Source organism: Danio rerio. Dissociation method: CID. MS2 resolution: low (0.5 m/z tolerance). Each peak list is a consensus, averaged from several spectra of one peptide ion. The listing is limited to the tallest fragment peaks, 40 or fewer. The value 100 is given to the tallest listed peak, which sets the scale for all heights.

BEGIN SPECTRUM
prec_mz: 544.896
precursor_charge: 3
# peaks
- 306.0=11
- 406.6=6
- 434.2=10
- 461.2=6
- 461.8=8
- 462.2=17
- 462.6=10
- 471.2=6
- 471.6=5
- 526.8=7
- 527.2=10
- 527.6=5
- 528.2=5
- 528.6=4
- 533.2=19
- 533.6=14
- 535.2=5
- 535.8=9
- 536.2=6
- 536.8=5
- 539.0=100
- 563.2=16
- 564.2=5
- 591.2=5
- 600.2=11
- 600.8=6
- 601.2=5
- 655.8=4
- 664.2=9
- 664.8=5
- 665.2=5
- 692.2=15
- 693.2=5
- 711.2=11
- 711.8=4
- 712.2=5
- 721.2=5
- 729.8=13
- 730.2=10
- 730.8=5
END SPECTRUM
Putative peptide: HNLC(cam)GETEEEQMR, 0.99
Formula: C63H101N21O26S2
Theoretical neutral mass: 1631.6668 Da
Assigned peaks: 306.0 [y2] | 434.2 [y3] | 563.2 [y4] | 692.2 [y5] | 461.8 [y7++] | 711.2 [b6] | 406.6 [b7++] | 471.2 [b8++] | 535.8 [b9++] | 600.2 [b10++] | 664.2 [b11++] | 729.8 [b12++] | 462.6 [b8-NH3++ or b8-H2O++] | 539.0 [parent-H2O+++]